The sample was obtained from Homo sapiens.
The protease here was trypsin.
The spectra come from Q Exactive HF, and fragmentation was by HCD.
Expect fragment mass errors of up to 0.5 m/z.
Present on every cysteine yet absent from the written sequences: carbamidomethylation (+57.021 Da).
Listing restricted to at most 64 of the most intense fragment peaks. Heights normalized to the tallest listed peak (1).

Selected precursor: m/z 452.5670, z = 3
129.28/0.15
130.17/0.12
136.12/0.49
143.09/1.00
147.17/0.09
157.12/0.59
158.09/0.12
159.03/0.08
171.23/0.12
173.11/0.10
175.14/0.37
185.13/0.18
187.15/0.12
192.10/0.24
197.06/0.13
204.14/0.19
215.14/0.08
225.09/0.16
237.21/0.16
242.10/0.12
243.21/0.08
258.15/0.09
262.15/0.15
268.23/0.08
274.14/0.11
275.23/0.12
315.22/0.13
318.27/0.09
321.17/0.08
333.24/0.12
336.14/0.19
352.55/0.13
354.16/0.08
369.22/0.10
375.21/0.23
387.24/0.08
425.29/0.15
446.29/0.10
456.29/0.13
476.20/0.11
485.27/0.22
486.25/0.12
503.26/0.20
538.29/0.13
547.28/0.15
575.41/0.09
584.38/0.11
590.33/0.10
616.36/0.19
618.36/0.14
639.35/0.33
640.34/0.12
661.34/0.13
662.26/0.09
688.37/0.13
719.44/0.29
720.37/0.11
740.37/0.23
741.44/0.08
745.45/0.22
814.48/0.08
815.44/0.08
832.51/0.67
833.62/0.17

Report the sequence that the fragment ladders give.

The neutral mass is 1354.679 Da for the 3+ precursor at m/z 452.5670.

The y series is read from the C-terminus and starts from water plus a proton (19.018):
y1 175.14: +156.12 = R
y2 262.15: +87.01 = S
y3 375.21: +113.06 = L/I
y4 503.26: +128.05 = K/Q
y5 616.36: +113.10 = L/I
y6 745.45: +129.09 = E
y7 832.51: +87.06 = S
From the final y ion to the whole peptide (MH+): 523.18 = an unassigned stretch

b ions read from the N-terminal end; the starting point is a proton (1.007):
b ion 387.24: +386.23 = an unassigned stretch
b ion 740.37: +353.13 = an unassigned stretch

Given the precursor mass, the b ion at 387.24 and the y ion at 832.51 break bonds that are 136.94 apart: H

These steps get as far as [386.23 Da]HSEL(K/Q)LSR, leaving the gaps open. L is written for L/I.

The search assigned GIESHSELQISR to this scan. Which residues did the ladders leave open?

- GIES: calculated 386.180, observed 386.23
Total: 1354.684 Da calculated, 1354.679 Da from the precursor.

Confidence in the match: firm
Ions assigned:
y(1) 175.14
y(2) 262.15
y(3) 375.21
y(4) 503.26
y(5) 616.36
y(6) 745.45
y(7) 832.51
b(4) 387.24
b(7) 740.37
y(1)-H2O 157.12
y(7)-H2O 814.48
b(4)-H2O 369.22
a(2) 143.09
y(8)++ or y(4)-H2O 485.27
b(7) isotope 741.44
y(7) isotope 833.62